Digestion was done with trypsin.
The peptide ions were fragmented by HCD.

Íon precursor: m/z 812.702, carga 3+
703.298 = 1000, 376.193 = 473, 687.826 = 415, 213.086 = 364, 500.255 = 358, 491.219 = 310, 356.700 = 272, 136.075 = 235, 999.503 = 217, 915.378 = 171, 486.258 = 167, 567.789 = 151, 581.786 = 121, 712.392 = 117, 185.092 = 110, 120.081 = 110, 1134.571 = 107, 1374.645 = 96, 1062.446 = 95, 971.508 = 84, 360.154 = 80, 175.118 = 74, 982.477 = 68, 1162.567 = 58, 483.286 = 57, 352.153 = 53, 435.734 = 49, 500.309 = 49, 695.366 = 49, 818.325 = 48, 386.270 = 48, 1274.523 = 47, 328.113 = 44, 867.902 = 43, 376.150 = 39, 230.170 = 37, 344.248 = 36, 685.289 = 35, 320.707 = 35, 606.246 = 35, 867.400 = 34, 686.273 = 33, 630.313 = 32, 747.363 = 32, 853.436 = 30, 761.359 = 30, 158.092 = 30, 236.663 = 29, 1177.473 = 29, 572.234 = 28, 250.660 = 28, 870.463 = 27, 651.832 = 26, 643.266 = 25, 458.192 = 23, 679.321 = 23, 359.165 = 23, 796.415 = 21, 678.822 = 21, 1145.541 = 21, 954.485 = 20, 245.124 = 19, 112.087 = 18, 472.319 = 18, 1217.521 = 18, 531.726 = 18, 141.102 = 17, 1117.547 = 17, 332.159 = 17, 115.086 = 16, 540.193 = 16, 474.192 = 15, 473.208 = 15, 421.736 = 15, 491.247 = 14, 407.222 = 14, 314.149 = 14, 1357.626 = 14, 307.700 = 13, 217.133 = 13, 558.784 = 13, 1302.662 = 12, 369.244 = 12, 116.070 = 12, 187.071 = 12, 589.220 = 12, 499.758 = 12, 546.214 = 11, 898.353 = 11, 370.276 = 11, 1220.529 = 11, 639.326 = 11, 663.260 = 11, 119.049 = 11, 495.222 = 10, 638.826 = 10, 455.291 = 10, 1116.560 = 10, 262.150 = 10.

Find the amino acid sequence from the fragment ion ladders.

Charge 3+ and m/z 812.702 put the neutral mass of the precursor at 2435.084 Da.

y ladder, starting at 19.018 for water plus a proton, read from the C-terminus:
y1 175.118: +156.100 = R
y2 262.150: +87.032 = S
y 376.193: +114.043 = perhaps N, or G + G
y 491.219: +115.026 = D
y 606.246: +115.027 = D
y 703.298: +97.052 = P
y 818.325: +115.027 = D
y 915.378: +97.053 = P
y 1062.446: +147.068 = F
y 1177.473: +115.027 = D
y 1274.523: +97.050 = P
Delta (MH+ - last y): 1161.57 = a gap that this step does not resolve

b series, read from the N-terminus, starting from a proton (1.007):
b1 386.270: +385.263 = R with the terminal +229.16
b2 500.309: +114.039 = N
b4 712.392: +212.083 = a gap (could be D + P, in either order)
b6 870.463: +158.071 = a gap (could be A + S, or G + T, in either order)
b7 999.503: +129.040 = E
b8 1162.567: +163.064 = Y
b10 1374.645: +212.078 = a gap (could be D + P, in either order)

Combined: [+229.1629]-RN(212.083 Da)(158.071 Da)EYPDFPDPDD(114.043 Da)SR. These steps give only the mass of each gap.

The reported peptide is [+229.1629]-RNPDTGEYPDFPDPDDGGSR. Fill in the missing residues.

212.083 Da is PD, whose residues add up to 212.080.
158.071 Da is TG, whose residues add up to 158.069.
114.043 Da is GG, whose residues add up to 114.043.
The peptide's calculated mass is 2435.083 Da.

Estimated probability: 0.99
Peaks accounted for: 703.298 is y7; 376.193 is y4; 687.826 is b10^2+; 213.086 is internal PD; 500.255 is b7^2+; 491.219 is y5; 356.700 is b4^2+; 136.075 is imm(Y); 999.503 is b7; 915.378 is y9; 581.786 is b8^2+; 712.392 is b4; 185.092 is internal PD-CO; 120.081 is imm(F); 1134.571 is a8; 1374.645 is b10; 1062.446 is y10; 971.508 is a7; 360.154 is internal PDF; 175.118 is y1; 982.477 is b7-NH3; 1162.567 is b8; 483.286 is b2-NH3; 352.153 is y7^2+; 435.734 is b6^2+; 500.309 is b2; 695.366 is b4-NH3; 818.325 is y8; 386.270 is b1; 1274.523 is y12; 328.113 is internal DPD; 867.902 is b13^2+ isotope; 376.150 is internal YPD; 230.170 is tag ion; 685.289 is y7-H2O; 606.246 is y6; 867.400 is b13^2+; 686.273 is y7-NH3; 630.313 is b9^2+; 853.436 is b6-NH3; 761.359 is b11^2+; 158.092 is y1-NH3; 1177.473 is y11; 572.234 is internal PDFPD; 250.660 is b2^2+; 870.463 is b6; 458.192 is y9^2+; 679.321 is b10-H2O^2+ isotope; 359.165 is y4-NH3; 796.415 is b5-NH3; 678.822 is b10-H2O^2+; 1145.541 is b8-NH3; 245.124 is y2-NH3; 112.087 is imm(R-NH3); 472.319 is a2; 531.726 is y10^2+; 540.193 is internal PDPDD; 474.192 is y5-NH3; 473.208 is y5-H2O; 491.247 is b7-H2O^2+; 407.222 is b5^2+; 1357.626 is b10-NH3; 187.071 is internal GE; 589.220 is y6-NH3; 898.353 is y9-NH3; 663.260 is internal PDTGEY; 262.150 is y2